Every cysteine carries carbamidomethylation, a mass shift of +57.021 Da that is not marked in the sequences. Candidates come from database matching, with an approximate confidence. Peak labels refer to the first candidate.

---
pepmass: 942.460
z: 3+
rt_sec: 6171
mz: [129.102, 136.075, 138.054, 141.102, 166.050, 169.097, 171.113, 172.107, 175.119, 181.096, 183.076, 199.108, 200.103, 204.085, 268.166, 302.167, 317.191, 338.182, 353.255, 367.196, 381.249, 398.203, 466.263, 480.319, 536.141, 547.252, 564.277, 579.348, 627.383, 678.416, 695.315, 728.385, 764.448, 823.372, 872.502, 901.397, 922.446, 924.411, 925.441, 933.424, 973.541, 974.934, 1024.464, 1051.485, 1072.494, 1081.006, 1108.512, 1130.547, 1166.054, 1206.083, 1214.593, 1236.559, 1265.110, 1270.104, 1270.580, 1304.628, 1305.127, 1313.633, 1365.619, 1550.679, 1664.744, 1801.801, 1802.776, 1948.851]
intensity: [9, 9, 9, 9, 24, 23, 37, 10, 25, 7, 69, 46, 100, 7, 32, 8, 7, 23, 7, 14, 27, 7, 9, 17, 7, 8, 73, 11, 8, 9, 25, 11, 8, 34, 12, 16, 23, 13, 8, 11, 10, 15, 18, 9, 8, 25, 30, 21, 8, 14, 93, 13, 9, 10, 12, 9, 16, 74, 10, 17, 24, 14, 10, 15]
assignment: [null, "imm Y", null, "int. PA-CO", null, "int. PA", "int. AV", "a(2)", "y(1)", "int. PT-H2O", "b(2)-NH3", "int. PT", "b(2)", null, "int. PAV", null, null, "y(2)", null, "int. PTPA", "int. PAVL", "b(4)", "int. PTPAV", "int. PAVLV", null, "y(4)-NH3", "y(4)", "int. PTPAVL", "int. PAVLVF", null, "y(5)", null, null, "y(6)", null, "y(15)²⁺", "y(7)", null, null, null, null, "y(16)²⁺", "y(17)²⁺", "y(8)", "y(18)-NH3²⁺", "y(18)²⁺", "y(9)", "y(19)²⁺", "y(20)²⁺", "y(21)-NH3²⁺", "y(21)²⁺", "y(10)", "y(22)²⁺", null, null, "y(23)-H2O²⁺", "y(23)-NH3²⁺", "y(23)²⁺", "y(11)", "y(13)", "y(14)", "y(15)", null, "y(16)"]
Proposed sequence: AQPTPAVLVFHNGQEQGEVQMPEYR (prob. 99%)
Monoisotopic mass: 2824.3603 Da | Explained intensity: 85% | From protein: Butyrophilin-like protein 1 (Btnl1, Q7TST0) | Organism: Mus musculus | Residues whose order the peaks leave open: A1-Q2, G13-Q14, P22-E23

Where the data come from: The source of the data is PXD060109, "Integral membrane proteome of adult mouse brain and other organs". In terms of species, the sample is from Mus musculus. Experimental condition: genotype: wild type; material: intestine; extract: integral membrane fraction (carbonate-extracted); time: adult. Cleaved with trypsin.